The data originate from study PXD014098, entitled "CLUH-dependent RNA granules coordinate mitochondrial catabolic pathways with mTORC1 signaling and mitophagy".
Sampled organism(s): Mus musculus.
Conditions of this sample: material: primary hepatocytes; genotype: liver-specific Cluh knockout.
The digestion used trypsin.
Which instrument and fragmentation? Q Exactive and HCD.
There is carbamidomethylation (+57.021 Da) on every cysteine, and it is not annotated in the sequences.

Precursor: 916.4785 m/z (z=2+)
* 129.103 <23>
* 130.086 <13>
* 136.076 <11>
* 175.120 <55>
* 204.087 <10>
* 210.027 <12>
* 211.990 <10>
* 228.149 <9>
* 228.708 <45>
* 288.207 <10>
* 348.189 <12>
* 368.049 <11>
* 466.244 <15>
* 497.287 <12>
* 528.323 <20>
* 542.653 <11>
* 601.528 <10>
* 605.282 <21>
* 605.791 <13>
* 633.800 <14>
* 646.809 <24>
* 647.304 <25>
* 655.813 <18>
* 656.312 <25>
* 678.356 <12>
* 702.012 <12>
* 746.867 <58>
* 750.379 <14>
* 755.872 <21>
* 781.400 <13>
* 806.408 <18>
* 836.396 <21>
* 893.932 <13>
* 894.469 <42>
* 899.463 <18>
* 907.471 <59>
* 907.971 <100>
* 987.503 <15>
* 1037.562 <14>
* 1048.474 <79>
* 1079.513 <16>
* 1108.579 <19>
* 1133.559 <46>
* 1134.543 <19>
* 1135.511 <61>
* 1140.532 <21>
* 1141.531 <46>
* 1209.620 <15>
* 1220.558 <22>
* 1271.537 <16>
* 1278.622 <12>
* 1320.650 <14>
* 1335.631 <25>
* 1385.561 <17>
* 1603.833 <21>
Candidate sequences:
  GYFVRTPEELQHSLR (high)
Chemical formula: C82H126N24O24
Theoretical neutral mass: 1830.9377 Da
Explained intensity: 24%
Backbone bonds with an ion: 6 of 14
From protein: 2-hydroxyacyl-CoA lyase 1 (Hacl1, Q9QXE0)
Species: Mus musculus
Order not shown by the fragments: G1-R5, P7-E9, L10-Q11, H12-S13
Peak assignments: 907.971 is precursor-NH3++, 907.471 is precursor-H2O++, 175.120 is y1, 1108.579 is y9, 1079.513 is b9, 1209.620 is y10, 466.244 is internal-LQHS, 1320.650 is b11, 136.076 is imm. Y, 288.207 is y2